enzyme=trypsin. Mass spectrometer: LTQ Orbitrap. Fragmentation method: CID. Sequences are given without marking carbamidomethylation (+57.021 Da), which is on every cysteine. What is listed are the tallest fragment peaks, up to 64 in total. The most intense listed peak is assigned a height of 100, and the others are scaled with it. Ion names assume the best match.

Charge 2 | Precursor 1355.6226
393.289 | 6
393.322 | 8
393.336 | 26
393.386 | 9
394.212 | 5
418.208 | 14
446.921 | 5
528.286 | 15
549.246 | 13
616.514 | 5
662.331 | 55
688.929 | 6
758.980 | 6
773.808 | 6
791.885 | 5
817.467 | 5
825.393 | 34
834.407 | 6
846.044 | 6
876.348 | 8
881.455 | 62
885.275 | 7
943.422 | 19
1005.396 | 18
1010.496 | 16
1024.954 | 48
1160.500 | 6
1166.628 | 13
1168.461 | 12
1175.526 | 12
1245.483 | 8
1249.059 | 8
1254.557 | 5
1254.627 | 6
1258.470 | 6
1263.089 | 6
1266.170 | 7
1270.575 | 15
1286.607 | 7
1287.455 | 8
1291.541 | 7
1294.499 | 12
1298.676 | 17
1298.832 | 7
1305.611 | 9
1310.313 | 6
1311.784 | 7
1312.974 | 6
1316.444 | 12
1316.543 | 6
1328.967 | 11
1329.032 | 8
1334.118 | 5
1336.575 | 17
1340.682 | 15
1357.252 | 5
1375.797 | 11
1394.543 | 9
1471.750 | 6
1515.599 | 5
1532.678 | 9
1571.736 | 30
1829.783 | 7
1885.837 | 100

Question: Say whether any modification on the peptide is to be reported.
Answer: Yes. Modification(s): carbamylation on the N-terminus.

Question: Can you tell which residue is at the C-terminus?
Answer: R, arginine.

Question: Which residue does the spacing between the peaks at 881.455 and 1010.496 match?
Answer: The match is glutamate (E): gap 129.041, residue mass 129.043.

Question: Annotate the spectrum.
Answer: b4 at 418.208 | y4 at 528.286 | b5 at 549.246 | b6 at 662.331 | b7 at 825.393 | y7 at 881.455 | y16^2 at 943.422 | y8 at 1010.496 | y17^2 at 1024.954 | y20^2 at 1175.526 | y21^2 at 1249.059 | y10 at 1286.607 | y22^2 at 1305.611 | y13 at 1571.736 | b16 at 1829.783 | y16 at 1885.837

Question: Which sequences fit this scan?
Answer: [Carbamyl]-GIFGMIYPGCPSTFEEPQQPQQR
ID confidence: probable

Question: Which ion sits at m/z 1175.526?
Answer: The ion y20^2 gives the peak at m/z 1175.526; it corresponds to the last 20 residues (GMIYPGCPSTFEEPQQPQQR), charge 2+.

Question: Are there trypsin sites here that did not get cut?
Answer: No missed cleavages.

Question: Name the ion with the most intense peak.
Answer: m/z 1885.837 is y16: the last 16 residues (PGCPSTFEEPQQPQQR), charge 1+.